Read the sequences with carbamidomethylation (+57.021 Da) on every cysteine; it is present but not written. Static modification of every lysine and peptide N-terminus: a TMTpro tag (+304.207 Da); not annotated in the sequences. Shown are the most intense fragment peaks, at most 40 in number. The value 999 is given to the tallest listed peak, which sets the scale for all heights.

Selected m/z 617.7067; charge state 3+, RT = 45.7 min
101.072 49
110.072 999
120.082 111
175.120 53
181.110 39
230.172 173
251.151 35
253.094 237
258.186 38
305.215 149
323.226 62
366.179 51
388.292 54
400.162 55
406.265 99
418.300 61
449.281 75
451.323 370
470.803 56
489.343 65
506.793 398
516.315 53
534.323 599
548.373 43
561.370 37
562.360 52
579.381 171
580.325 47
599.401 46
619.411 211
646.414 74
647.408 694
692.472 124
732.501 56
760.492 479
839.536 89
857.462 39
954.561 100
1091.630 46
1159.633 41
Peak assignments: 451.323 = y1, 579.381 = y2, 692.472 = y3, 839.536 = y4, 954.561 = y5, 1091.630 = y6, 406.265 = b1, 534.323 = b2, 647.408 = b3, 760.492 = b4, 449.281 = b5++, 506.793 = b6++, 580.325 = b7++, 561.370 = y2-H2O, 562.360 = y2-NH3, 516.315 = b2-H2O, 619.411 = a3, 732.501 = a4, 251.151 = int(IH), 253.094 = int(HD), 366.179 = int(IHD), 400.162 = int(HDF), 101.072 = Imm-Q, 110.072 = Imm-H, 120.082 = Imm-F, 305.215 = cleaved tag
Hits: {"TQIIHDFLQK": "very strong, 99%"}
Mods: only the fixed ones | Molecular formula: C73[13C]14H141N17[15N]4O22 | Calculated mass: 1850.0911 Da | Precursor error: +3.9 ppm | Matched intensity: 86% | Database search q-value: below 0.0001 | Taxon: Mus musculus | Measured neutral mass: 1850.098 Da | Residues the ladder does not order: none

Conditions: Species of origin: Mus musculus. Sample details: material: medial prefrontal cortex. Protease used: trypsin. Measurements were performed with Orbitrap Fusion Lumos as the instrument.